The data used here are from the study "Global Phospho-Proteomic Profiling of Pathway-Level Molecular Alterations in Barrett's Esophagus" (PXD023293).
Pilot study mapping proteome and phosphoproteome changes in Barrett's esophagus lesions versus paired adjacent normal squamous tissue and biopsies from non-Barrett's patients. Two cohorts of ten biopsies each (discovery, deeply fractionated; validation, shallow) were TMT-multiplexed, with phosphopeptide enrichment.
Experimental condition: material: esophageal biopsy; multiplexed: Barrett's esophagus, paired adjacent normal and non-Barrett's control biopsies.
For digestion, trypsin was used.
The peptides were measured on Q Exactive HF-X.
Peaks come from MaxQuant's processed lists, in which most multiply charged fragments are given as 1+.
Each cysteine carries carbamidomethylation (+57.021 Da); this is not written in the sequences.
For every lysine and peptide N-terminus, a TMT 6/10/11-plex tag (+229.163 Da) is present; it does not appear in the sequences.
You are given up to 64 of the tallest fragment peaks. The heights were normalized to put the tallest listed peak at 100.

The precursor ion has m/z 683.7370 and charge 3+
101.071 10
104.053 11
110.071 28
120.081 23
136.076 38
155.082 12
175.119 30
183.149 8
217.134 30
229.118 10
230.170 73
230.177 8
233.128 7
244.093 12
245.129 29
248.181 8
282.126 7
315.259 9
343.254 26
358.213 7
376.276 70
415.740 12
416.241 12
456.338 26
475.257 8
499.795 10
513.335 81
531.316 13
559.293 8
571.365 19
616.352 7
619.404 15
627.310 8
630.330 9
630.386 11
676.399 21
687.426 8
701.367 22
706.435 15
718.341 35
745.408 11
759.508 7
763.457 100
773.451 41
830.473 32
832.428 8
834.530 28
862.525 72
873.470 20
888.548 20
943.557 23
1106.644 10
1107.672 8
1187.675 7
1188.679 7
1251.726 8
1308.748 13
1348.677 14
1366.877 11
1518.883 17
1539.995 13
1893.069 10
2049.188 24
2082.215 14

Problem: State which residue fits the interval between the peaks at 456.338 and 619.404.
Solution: With a residue mass of 163.063, tyrosine (Y) matches the gap of 163.066.

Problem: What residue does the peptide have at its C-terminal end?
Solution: Lysine, symbol K.

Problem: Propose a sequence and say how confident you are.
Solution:
1. LLYSGVPFLGPYHK	0.99

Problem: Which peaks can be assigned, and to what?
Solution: {"110.07": "immonium H", "120.08": "immonium F", "136.08": "immonium Y", "155.08": "int(GP)", "217.13": "int(PF-28)", "230.17": "whole tag", "245.13": "int(PF)", "315.26": "a1", "343.25": "b1", "358.21": "int(PFL)", "376.28": "y1", "415.74": "y5^2", "416.24": "y5^2 M+1", "456.34": "b2", "513.34": "y2", "619.40": "b3", "676.40": "y3", "706.44": "b4", "763.46": "b5", "773.45": "y4", "830.47": "y5", "834.53": "a6", "862.53": "b6", "943.56": "y6", "1106.64": "b8", "1187.68": "y8", "1188.68": "y8 M+1", "2049.19": "precursor"}

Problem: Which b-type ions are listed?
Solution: b1, b2, b3, b4, b5, b6 and b8.

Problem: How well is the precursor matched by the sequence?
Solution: The deviation from the calculated m/z of 683.7361 is +1.3 ppm.

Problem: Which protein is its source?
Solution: Suppressor of tumorigenicity 14 protein (ST14, Q9Y5Y6), residues 126 to 139.